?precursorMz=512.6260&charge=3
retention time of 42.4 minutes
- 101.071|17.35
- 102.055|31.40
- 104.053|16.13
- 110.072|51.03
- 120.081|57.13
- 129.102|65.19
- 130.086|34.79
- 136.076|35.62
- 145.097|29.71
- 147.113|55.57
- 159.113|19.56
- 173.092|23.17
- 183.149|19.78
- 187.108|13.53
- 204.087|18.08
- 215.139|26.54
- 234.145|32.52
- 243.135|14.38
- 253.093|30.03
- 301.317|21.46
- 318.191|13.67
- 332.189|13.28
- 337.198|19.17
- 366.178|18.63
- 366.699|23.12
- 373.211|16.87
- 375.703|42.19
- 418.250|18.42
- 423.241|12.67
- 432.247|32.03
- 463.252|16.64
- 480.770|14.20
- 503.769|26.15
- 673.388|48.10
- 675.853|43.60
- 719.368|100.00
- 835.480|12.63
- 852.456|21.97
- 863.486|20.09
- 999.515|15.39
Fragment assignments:
147.113  y1+ +K
234.145  y2+ +S
463.252  y4+ +TQ
673.388  y6+ +PL
337.198  y6++
332.189  b5++
375.703  b6++ +S
863.486  b7+ +L
432.247  b7++
480.770  b8++ +P
129.102  y1-H2O+
130.086  y1-NH3+
173.092  y3-NH3++
366.699  b6-H2O++
423.241  b7-H2O++
101.071  imm. Q
110.072  imm. H
Putative peptide: HQRQLSLPLTQSK (99%)
Mods: none
Calculated mass: 1534.8580 Da
Precursor error: -1.2 ppm
Explained intensity: 46%
Bond coverage: 7 of 12
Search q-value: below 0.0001
Source protein: Myotubularin-related protein 12 (Mtmr12, Q80TA6)
Taxon: Mus musculus

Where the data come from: The sample analysed here came from Mus musculus. Recorded for this sample: strain: C57BL/10J; extract: SDS lysate, MED FASP LysC and trypsin digest. Protease: trypsin. Fragmentation by HCD; spectra measured on Q Exactive HF.